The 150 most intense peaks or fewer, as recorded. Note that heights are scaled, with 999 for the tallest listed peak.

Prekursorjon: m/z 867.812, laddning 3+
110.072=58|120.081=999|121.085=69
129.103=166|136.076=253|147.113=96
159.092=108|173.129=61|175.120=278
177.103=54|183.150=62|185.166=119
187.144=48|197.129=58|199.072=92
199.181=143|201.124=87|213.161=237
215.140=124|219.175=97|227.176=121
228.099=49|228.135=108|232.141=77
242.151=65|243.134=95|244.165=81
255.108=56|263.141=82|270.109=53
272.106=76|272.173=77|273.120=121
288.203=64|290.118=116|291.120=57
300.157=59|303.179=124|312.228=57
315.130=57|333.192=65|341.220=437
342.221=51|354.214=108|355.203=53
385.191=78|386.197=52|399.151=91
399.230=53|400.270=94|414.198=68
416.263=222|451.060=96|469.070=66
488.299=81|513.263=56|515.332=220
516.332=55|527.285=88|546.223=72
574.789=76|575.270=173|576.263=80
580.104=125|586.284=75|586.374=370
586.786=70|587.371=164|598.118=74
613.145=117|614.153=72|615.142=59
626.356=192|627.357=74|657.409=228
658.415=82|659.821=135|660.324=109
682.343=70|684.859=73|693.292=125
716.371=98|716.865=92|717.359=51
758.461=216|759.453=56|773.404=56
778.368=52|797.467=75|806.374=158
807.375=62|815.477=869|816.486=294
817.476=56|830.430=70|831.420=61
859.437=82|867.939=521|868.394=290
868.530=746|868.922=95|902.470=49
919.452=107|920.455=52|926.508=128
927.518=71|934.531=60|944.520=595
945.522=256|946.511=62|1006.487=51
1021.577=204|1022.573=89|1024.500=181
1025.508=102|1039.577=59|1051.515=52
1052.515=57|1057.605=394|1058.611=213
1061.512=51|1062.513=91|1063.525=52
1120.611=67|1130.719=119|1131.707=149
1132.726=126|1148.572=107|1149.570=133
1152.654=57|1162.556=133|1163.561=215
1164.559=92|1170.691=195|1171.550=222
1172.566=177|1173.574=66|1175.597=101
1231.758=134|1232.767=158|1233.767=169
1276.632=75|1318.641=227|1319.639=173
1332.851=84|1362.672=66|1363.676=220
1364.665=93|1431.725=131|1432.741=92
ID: none found
Observed mass: 2600.414 Da

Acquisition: Sample organism: Homo sapiens. Cleavage enzyme: trypsin. Mass spectrometer: Q Exactive. Fragmentation method: HCD.